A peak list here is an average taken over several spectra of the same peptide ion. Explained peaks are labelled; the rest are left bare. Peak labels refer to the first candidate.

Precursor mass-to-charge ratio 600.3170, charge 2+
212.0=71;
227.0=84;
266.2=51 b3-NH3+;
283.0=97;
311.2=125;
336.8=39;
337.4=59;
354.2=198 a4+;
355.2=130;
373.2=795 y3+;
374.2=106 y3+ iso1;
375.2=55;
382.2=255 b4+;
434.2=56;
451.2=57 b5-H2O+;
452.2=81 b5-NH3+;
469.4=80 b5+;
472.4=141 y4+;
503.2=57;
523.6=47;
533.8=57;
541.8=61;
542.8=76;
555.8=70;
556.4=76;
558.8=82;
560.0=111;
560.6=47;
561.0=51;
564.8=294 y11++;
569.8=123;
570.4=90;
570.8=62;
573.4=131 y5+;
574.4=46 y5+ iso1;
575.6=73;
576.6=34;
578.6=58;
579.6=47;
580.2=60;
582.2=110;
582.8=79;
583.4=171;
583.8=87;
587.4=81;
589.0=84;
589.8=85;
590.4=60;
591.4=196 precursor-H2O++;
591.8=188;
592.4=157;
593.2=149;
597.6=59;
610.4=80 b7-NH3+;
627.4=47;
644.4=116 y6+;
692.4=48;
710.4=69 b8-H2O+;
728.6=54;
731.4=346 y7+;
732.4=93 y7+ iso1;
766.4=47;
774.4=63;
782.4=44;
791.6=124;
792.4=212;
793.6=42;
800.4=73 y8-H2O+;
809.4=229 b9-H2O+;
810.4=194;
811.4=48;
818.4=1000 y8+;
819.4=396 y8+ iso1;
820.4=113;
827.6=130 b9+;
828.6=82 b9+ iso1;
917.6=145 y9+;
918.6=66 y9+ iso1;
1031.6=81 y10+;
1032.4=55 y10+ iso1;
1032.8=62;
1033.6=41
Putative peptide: APNVSSATVPEK - 99%
Modifications: none
Chemical formula: C51H86N14O19
Explained intensity: 55%
Order taken from the database: P10-K12

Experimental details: Species sampled: Danio rerio. Peptide fragmentation: CID. Fragment masses are of low resolution, good to about 0.5 m/z.